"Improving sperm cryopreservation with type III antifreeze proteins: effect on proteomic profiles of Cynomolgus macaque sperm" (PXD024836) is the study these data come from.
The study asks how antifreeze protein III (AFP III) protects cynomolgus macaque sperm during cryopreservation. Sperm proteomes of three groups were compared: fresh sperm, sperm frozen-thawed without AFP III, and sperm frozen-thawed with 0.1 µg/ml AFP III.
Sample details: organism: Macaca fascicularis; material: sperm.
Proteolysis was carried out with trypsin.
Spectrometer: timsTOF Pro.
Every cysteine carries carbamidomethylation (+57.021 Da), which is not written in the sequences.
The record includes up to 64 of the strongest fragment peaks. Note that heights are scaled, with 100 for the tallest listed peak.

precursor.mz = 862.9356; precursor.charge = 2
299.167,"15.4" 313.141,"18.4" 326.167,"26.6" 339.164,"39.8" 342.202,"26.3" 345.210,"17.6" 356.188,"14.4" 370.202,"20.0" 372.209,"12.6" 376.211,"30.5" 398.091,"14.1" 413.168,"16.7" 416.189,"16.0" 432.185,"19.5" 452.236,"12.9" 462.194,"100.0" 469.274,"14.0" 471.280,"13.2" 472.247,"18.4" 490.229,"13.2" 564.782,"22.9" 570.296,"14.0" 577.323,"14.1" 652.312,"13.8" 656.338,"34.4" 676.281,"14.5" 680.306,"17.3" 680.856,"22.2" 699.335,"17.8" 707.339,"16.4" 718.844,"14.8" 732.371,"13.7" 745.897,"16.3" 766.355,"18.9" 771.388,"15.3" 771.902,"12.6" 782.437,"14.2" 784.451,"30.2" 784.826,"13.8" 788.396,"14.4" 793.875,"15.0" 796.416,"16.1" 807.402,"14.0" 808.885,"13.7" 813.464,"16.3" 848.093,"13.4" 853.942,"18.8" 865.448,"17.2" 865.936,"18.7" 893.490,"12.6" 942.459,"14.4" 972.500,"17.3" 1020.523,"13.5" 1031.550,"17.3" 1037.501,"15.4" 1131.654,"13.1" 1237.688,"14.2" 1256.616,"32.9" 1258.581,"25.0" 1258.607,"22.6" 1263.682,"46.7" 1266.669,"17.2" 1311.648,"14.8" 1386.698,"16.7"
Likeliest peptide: LQGAVPFVHTNVPQSM 0.40
Peak labels:
mz,ion
299.167,b3
370.202,b4
462.194,y4
469.274,b5
680.856,b13++
788.396,b15++
853.942,parent-H2O++
1256.616,y11
1263.682,b12